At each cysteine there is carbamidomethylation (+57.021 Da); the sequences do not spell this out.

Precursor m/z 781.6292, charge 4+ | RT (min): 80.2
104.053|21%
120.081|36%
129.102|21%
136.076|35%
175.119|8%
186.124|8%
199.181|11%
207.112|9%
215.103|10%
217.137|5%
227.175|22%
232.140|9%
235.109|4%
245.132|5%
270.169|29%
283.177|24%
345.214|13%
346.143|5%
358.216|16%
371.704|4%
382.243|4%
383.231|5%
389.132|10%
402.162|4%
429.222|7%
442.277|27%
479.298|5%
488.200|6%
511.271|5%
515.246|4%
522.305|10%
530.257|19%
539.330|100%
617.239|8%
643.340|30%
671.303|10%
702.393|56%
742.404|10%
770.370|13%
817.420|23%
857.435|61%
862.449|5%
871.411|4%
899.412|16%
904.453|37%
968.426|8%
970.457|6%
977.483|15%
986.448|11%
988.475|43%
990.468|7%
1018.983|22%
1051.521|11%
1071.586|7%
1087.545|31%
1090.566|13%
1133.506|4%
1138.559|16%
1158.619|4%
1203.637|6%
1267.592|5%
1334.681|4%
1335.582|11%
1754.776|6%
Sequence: KSGDAAIVDMVPGKPMCVESFSDYPPLGR (prob. 99%)
PTMs: only the fixed ones | Chemical formula: C136H215N35O43S3 | Calculated mass: 3122.4875 Da | Mass error: +0.1 ppm | Share of listed intensity explained: 76% | Precursor neutral mass: 3122.488 Da | Order not fixed by the main ion series: K1-A6, G13-K14, P15-V18, P26-L27
Fragment matches: 539.330: y5, 857.435: b9, 702.393: y6, 988.475: b10, 904.453: y8, 120.081: immonium F, 136.076: immonium Y, 1087.545: b11, 643.340: b7, 270.169: y5(2+), 442.277: y4, 283.177: int(PGK), 817.420: y7, 1018.983: y18(2+), 104.053: immonium M, 530.257: b6, 1138.559: y10, 1051.521: y9, 389.132: int(PMC), 742.404: b8, 215.103: int(VD), 671.303: int(PGKPMC), 522.305: y5-NH3, 207.112: int(SF-CO), 232.140: y2, 186.124: int(GK), 175.119: y1, 617.239: int(PMCVE), 429.222: b9(2+), 970.457: y17(2+), 488.200: int(PMCV), 1754.776: y15, 1267.592: y11, 511.271: int(PGKPM), 346.143: int(VDM), 371.704: b8(2+), 382.243: int(VPGK), 235.109: int(SF)

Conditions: Organism of origin: Homo sapiens. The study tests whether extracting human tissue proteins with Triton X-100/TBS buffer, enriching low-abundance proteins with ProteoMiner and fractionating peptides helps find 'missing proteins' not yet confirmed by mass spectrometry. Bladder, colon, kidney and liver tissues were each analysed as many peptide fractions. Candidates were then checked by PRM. The sample: material: kidney tissue; method: LC-MS/MS, Q Exactive HF. Fragmentation | HCD.